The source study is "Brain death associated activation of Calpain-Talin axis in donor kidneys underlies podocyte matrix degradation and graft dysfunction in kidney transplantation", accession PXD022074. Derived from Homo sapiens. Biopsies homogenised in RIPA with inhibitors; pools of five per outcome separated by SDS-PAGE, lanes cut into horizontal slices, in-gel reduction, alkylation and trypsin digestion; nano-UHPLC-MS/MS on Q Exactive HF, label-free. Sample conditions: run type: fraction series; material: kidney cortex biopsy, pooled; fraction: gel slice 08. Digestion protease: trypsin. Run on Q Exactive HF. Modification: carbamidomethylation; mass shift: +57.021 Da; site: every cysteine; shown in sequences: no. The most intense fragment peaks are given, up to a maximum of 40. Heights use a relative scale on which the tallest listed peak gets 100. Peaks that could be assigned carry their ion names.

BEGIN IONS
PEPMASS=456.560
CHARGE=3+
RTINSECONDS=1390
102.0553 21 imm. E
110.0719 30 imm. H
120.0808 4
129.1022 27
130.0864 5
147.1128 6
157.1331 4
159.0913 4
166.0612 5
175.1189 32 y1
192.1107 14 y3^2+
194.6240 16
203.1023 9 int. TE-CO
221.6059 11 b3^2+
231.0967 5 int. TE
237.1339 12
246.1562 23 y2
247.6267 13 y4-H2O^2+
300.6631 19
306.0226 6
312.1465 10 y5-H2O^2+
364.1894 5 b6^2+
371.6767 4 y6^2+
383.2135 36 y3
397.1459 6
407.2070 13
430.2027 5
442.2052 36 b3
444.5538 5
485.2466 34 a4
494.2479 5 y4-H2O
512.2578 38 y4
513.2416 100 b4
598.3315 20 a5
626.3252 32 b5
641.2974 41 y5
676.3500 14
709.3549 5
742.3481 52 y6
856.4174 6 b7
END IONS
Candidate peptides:
- [Acetyl]-RDQALTEEHAR (prob. 0.80)